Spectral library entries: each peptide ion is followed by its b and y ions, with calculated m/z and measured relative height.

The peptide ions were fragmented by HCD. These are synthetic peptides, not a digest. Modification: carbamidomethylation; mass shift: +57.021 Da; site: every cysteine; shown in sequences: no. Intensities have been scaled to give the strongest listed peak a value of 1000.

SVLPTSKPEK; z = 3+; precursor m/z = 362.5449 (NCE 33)
(147.113 461)[y1]  (187.108 353)[b2]  (251.155 13)[y4(2+)]  (276.155 133)[y2]  (300.192 20)[b3]
(345.195 56)[y6(2+)]  (373.208 1000)[y3]  (393.721 710)[y7(2+)]  (450.263 17)[y8(2+)]  (501.303 129)[y4]
(588.335 340)[y5]  (689.383 679)[y6]  (786.436 283)[y7]

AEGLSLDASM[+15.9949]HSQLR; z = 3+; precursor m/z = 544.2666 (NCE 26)
(175.119 24)[y1]  (201.087 315)[b2]  (258.108 186)[b3]  (288.203 13)[y2]  (320.680 6)[y5(2+)]
(371.193 30)[b4]  (394.198 7)[y6(2+)]  (416.262 14)[y3]  (437.714 24)[y7(2+)]  (458.225 8)[b5]
(473.232 86)[y8(2+)]  (503.294 41)[y4]  (530.746 177)[y9(2+)]  (571.309 4)[b6]  (587.288 180)[y10(2+)]
(630.804 703)[y11(2+)]  (640.353 42)[y5]  (686.336 3)[b7]  (687.346 94)[y12(2+)]  (715.856 1000)[y13(2+)]
(780.378 54)[y14(2+)]  (787.388 14)[y6]  (874.420 32)[y7]  (945.457 21)[y8]  (1060.484 30)[y9]
(1173.568 4)[y10]  (1260.600 5)[y11]

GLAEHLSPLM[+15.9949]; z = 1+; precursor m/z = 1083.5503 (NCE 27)
(166.053 29)[y1]  (376.190 89)[y3]  (463.222 62)[y4]  (508.251 217)[b5]  (576.306 42)[y5]
(621.336 613)[b6]  (708.367 1000)[b7]  (713.365 100)[y6]  (805.420 42)[b8]  (842.408 34)[y7]
(913.445 43)[y8]  (918.504 186)[b9]

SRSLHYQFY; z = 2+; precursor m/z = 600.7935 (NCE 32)
(182.081 172)[y1]  (244.140 20)[b2]  (291.161 372)[b5(2+)]  (329.150 172)[y2]  (331.172 32)[b3]
(372.693 307)[b6(2+)]  (436.722 1000)[b7(2+)]  (444.257 144)[b4]  (457.208 16)[y3]  (510.257 118)[b8(2+)]
(581.315 837)[b5]  (744.379 445)[b6]  (757.330 15)[y5]  (872.437 243)[b7]  (1019.506 25)[b8]

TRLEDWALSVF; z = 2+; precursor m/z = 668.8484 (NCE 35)
(166.086 447)[y1]  (258.156 42)[b2]  (265.155 175)[y2]  (308.158 6)[b5(2+)]  (352.187 8)[y3]
(371.240 13)[b3]  (401.198 84)[b6(2+)]  (436.717 88)[b7(2+)]  (500.283 114)[b4]  (536.775 24)[b9(2+)]
(615.310 731)[b5]  (801.389 560)[b6]  (837.414 14)[y7]  (872.426 1000)[b7]  (985.510 245)[b8]
(1072.542 282)[b9]  (1171.611 29)[b10]

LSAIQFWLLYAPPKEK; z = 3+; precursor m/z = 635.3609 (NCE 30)
(147.113 88)[y1]  (201.123 245)[b2]  (272.160 143)[b3]  (299.682 72)[y5(2+)]  (501.303 89)[y4]
(598.356 1000)[y5]  (660.372 107)[b6]  (669.393 350)[y6]  (696.390 86)[y11(2+)]  (760.419 173)[y12(2+)]
(816.961 122)[y13(2+)]  (832.456 430)[y7]  (846.451 128)[b7]  (852.480 103)[y14(2+)]  (895.996 252)[y15(2+)]
(945.540 342)[y8]  (959.535 96)[b8]  (1058.625 151)[y9]  (1244.704 136)[y10]  (1391.772 82)[y11]